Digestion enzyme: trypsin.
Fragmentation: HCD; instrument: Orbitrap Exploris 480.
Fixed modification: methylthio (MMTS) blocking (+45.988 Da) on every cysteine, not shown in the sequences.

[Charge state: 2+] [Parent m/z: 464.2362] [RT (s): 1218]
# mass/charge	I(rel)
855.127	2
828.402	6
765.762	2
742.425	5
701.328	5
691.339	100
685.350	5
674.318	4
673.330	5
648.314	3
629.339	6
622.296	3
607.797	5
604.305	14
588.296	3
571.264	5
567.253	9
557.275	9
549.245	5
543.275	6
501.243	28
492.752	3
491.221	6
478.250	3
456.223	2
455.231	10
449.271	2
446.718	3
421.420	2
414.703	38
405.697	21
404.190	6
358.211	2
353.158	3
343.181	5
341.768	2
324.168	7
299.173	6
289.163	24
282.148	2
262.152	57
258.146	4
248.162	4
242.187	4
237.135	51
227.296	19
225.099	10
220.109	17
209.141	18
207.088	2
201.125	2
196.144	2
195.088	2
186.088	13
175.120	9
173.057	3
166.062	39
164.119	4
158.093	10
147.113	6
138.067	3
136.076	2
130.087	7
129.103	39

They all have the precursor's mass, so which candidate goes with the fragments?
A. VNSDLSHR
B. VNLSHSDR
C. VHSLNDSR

Candidate C, VHSLNDSR. Match counts for b and y ions: 3 for A, 3 for B and 9 for C.

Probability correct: 99%
Peaks accounted for: 175.12 (y1) | 262.15 (y2) | 491.22 (y4) | 604.31 (y5) | 691.34 (y6) | 828.40 (y7) | 414.70 (y7(2+)) | 237.14 (b2) | 324.17 (b3) | 158.09 (y1-17) | 673.33 (y6-18) | 674.32 (y6-17) | 405.70 (y7-18(2+)) | 648.31 (b6-18) | 209.14 (a2) | 455.23 (precursor-18(2+)) | 201.13 (int SL) | 207.09 (int HS-18) | 225.10 (int HS)